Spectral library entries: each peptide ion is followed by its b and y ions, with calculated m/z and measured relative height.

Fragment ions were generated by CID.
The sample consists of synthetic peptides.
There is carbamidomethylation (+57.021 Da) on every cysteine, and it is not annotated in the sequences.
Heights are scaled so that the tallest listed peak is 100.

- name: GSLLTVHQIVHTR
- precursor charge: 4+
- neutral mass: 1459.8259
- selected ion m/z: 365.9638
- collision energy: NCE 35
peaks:
(138.413,0.4) <y3+++>
(145.061,44.0) <b2>
(171.436,0.1) <y4+++>
(175.119,1.0) <y1>
(207.116,4.7) <y3++>
(209.131,0.3) <y5+++>
(256.651,1.0) <y4++>
(258.145,9.5) <b3>
(276.167,10.7) <y2>
(297.503,37.3) <y7+++>
(313.193,2.0) <y5++>
(330.526,100.0) <y8+++>
(354.706,13.4) <b7++>
(371.229,1.8) <b4>
(377.222,7.0) <y6++>
(413.226,14.6) <y3>
(418.735,0.8) <b8++>
(429.579,1.4) <b12+++>
(439.598,1.3) <y11+++>
(445.751,54.1) <y7++>
(468.609,2.5) <y12+++>
(472.277,6.4) <b5>
(475.277,0.3) <b9++>
(495.286,16.5) <y8++>
(512.294,5.7) <y4>
(524.811,0.2) <b10++>
(545.809,77.9) <y9++>
(571.345,0.4) <b6>
(593.341,0.9) <b11++>
(602.352,7.9) <y10++>
(625.378,1.6) <y5>
(753.437,1.3) <y6>
(836.462,0.1) <b8>
(890.495,0.1) <y7>

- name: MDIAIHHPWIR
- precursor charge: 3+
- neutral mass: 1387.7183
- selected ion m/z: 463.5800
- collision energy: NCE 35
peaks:
(175.119,2.0) <y1>
(247.075,14.3) <b2>
(286.171,19.4) <y4++>
(288.203,2.1) <y2>
(341.173,1.6) <b6++>
(354.701,5.3) <y5++>
(360.159,6.5) <b3>
(409.703,3.9) <b7++>
(423.230,13.2) <y6++>
(431.196,4.4) <b4>
(458.229,12.2) <b8++>
(474.282,2.3) <y3>
(479.772,12.6) <y7++>
(515.291,37.1) <y8++>
(544.280,2.5) <b5>
(551.269,0.7) <b9++>
(571.833,67.7) <y9++>
(607.811,1.8) <b10++>
(629.346,100.0) <y10++>
(681.339,3.0) <b6>
(708.394,7.4) <y5>
(818.398,4.8) <b7>
(845.453,1.9) <y6>
(958.537,0.2) <y7>
(1029.574,0.1) <y8>
(1101.530,0.1) <b9>

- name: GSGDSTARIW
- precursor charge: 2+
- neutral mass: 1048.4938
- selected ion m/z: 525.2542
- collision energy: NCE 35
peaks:
(202.082,1.4) <b3>
(205.097,45.6) <y1>
(317.109,23.6) <b4>
(318.181,54.2) <y2>
(366.667,3.0) <b8++>
(367.203,3.7) <y6++>
(404.141,14.6) <b5>
(423.209,8.9) <b9++>
(424.717,1.1) <y7++>
(453.227,19.4) <y8++>
(474.282,35.8) <y3>
(496.743,16.4) <y9++>
(505.189,13.0) <b6>
(545.319,44.7) <y4>
(576.226,4.9) <b7>
(646.367,33.4) <y5>
(732.327,68.3) <b8>
(733.399,57.1) <y6>
(845.411,100.0) <b9>
(848.426,7.7) <y7>
(905.448,8.7) <y8>

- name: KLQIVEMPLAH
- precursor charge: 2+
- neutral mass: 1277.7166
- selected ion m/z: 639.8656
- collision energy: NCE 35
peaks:
(227.114,12.0) <y2>
(242.186,11.9) <b2>
(291.702,0.1) <b5++>
(340.198,1.9) <y3>
(349.171,0.1) <y6++>
(356.224,1.4) <b6++>
(370.245,6.7) <b3>
(398.705,1.8) <y7++>
(421.744,0.7) <b7++>
(437.251,42.1) <y4>
(455.247,5.1) <y8++>
(470.270,6.5) <b8++>
(483.329,18.3) <b4>
(519.276,1.8) <y9++>
(562.331,1.9) <b10++>
(568.291,37.8) <y5>
(575.818,4.6) <y10++>
(582.397,25.8) <b5>
(697.334,33.5) <y6>
(711.440,21.8) <b6>
(796.402,59.8) <y7>
(842.480,35.6) <b7>
(909.486,36.9) <y8>
(939.533,2.4) <b8>
(1037.545,21.1) <y9>
(1052.617,26.1) <b9>
(1123.654,100.0) <b10>
(1150.629,22.4) <y10>

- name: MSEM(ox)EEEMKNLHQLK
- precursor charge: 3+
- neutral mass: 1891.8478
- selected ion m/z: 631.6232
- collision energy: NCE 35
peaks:
(219.080,4.4) <b2>
(260.197,5.0) <y2>
(263.161,0.2) <y4++>
(348.122,6.6) <b3>
(388.255,6.0) <y3>
(506.292,3.7) <y8++>
(525.314,9.6) <y4>
(571.214,2.8) <b9++>
(624.200,1.6) <b5>
(638.398,2.0) <y5>
(684.778,1.5) <b11++>
(752.441,3.6) <y6>
(753.243,2.3) <b6>
(753.307,2.3) <b12++>
(773.374,36.0) <y12++>
(817.336,1.9) <b13++>
(837.895,61.2) <y13++>
(873.878,11.0) <b14++>
(881.411,100.0) <y14++>
(882.286,28.9) <b7>
(1011.577,0.9) <y8>
(1013.326,0.2) <b8>
(1141.421,0.4) <b9>
(1255.464,0.2) <b10>
(1269.662,0.6) <y10>
(1368.548,1.2) <b11>

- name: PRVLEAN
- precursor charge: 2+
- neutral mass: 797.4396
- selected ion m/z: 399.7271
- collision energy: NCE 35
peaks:
(133.061,35.9) <y1>
(204.098,21.2) <y2>
(233.660,0.4) <b4++>
(254.161,10.3) <b2>
(298.182,12.3) <b5++>
(333.140,25.4) <y3>
(333.700,25.4) <b6++>
(353.230,5.4) <b3>
(446.225,2.2) <y4>
(466.314,32.0) <b4>
(545.293,5.9) <y5>
(595.356,55.5) <b5>
(666.393,100.0) <b6>
(701.394,2.0) <y6>

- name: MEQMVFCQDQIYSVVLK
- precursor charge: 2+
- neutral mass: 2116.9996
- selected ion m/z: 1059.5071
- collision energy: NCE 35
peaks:
(359.265,12.7) <y3>
(389.149,8.3) <b3>
(458.334,3.7) <y4>
(475.289,0.9) <y8++>
(520.189,9.2) <b4>
(532.803,0.5) <y9++>
(545.366,12.6) <y5>
(619.258,24.0) <b5>
(708.429,22.9) <y6>
(750.382,3.3) <y12++>
(766.326,15.7) <b6>
(799.916,2.3) <y13++>
(821.513,12.7) <y7>
(865.436,1.6) <y14++>
(926.357,9.0) <b7>
(929.466,19.7) <y15++>
(949.572,10.4) <y8>
(1064.599,2.1) <y9>
(1169.442,4.8) <b9>
(1192.657,22.9) <y10>
(1297.501,6.4) <b10>
(1352.688,62.6) <y11>
(1410.585,17.0) <b11>
(1499.756,100.0) <y12>
(1573.648,10.9) <b12>
(1598.825,16.3) <y13>
(1660.680,2.9) <b13>
(1729.865,6.1) <y14>
(1759.749,8.7) <b14>
(1857.924,0.2) <y15>
(1858.817,7.8) <b15>
(1971.901,1.8) <b16>

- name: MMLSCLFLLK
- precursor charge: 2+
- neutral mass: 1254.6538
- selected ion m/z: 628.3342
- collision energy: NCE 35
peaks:
(260.197,6.8) <y2>
(263.088,26.7) <b2>
(317.220,0.2) <y5++>
(373.281,11.7) <y3>
(376.172,14.7) <b3>
(397.236,0.6) <y6++>
(463.204,4.9) <b4>
(497.294,15.1) <y8++>
(520.349,16.4) <y4>
(562.814,8.2) <y9++>
(623.235,0.1) <b5>
(633.433,2.5) <y5>
(736.319,7.4) <b6>
(793.464,16.6) <y6>
(880.496,58.8) <y7>
(883.387,7.8) <b7>
(993.580,100.0) <y8>
(996.472,9.2) <b8>
(1109.556,16.0) <b9>
(1124.621,9.5) <y9>

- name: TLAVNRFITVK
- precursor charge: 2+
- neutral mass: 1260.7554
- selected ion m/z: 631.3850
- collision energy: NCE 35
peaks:
(215.139,18.2) <b2>
(246.181,18.0) <y2>
(286.176,19.4) <b3>
(304.194,1.6) <y5++>
(328.198,2.1) <b6++>
(347.229,39.2) <y3>
(382.245,1.6) <y6++>
(385.245,7.3) <b4>
(401.732,4.2) <b7++>
(439.266,5.9) <y7++>
(458.274,4.0) <b8++>
(460.313,16.8) <y4>
(488.801,23.6) <y8++>
(508.798,17.8) <b9++>
(524.319,96.3) <y9++>
(558.332,18.3) <b10++>
(580.861,14.1) <y10++>
(607.381,23.8) <y5>
(655.389,16.1) <b6>
(763.482,11.7) <y6>
(802.457,30.0) <b7>
(877.525,33.3) <y7>
(915.541,86.7) <b8>
(976.594,25.8) <y8>
(1016.589,72.4) <b9>
(1047.631,46.4) <y9>
(1115.657,100.0) <b10>
(1160.715,0.9) <y10>

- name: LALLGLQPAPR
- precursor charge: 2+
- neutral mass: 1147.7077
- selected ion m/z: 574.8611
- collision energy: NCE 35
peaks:
(175.119,1.6) <y1>
(185.128,3.6) <b2>
(272.172,15.7) <y2>
(284.664,0.8) <y5++>
(298.213,19.4) <b3>
(341.206,0.5) <y6++>
(343.209,2.3) <y3>
(369.716,0.7) <y7++>
(411.297,17.6) <b4>
(426.259,5.2) <y8++>
(440.262,100.0) <y4>
(468.318,16.6) <b5>
(482.801,29.3) <y9++>
(518.319,1.5) <y10++>
(568.320,24.2) <y5>
(581.402,7.0) <b6>
(681.404,17.4) <y6>
(709.461,63.3) <b7>
(738.426,61.1) <y7>
(806.513,1.9) <b8>
(851.510,15.6) <y8>
(877.551,16.0) <b9>
(964.594,3.3) <y9>
(974.603,1.1) <b10>
(1035.631,0.1) <y10>

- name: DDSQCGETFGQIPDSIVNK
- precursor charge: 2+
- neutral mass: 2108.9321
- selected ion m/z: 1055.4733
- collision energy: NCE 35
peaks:
(318.093,0.3) <b3>
(360.224,3.9) <y3>
(446.152,0.7) <b4>
(473.308,3.2) <y4>
(507.285,1.9) <y9++>
(560.340,5.3) <y5>
(606.182,2.5) <b5>
(609.330,2.5) <y11++>
(663.204,1.0) <b6>
(675.367,2.7) <y6>
(724.375,0.5) <y13++>
(772.420,100.0) <y7>
(792.246,4.7) <b7>
(832.901,4.6) <y15++>
(885.504,20.6) <y8>
(893.294,6.7) <b8>
(896.930,1.7) <y16++>
(940.446,6.2) <y17++>
(997.960,3.3) <y18++>
(1013.563,8.8) <y9>
(1040.363,6.4) <b9>
(1070.584,19.6) <y10>
(1097.384,2.0) <b10>
(1217.652,9.9) <y11>
(1225.443,10.5) <b11>
(1318.700,11.6) <y12>
(1338.527,55.0) <b12>
(1435.579,1.0) <b13>
(1447.743,1.5) <y13>
(1504.764,4.8) <y14>
(1550.606,2.2) <b14>
(1637.638,6.3) <b15>
(1664.795,1.9) <y15>
(1750.722,4.4) <b16>
(1849.791,3.0) <b17>
(1879.885,0.1) <y17>
(1963.834,1.7) <b18>
(1994.912,0.1) <y18>

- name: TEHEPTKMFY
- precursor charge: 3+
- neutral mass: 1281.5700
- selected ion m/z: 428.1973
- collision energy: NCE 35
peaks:
(182.081,61.8) <y1>
(231.098,6.2) <b2>
(249.103,9.2) <b4++>
(294.646,0.3) <y4++>
(297.630,3.3) <b5++>
(329.150,12.6) <y2>
(348.153,2.6) <b6++>
(368.156,10.6) <b3>
(393.696,24.2) <y6++>
(412.201,4.5) <b7++>
(458.218,0.7) <y7++>
(460.190,7.6) <y3>
(477.721,23.3) <b8++>
(497.199,14.8) <b4>
(526.747,21.1) <y8++>
(551.255,100.0) <b9++>
(588.285,9.9) <y4>
(591.268,10.6) <y9++>
(594.252,1.0) <b5>
(689.333,3.2) <y5>
(695.299,3.1) <b6>
(786.385,6.2) <y6>
(823.394,2.9) <b7>
(915.428,0.6) <y7>
(954.435,1.5) <b8>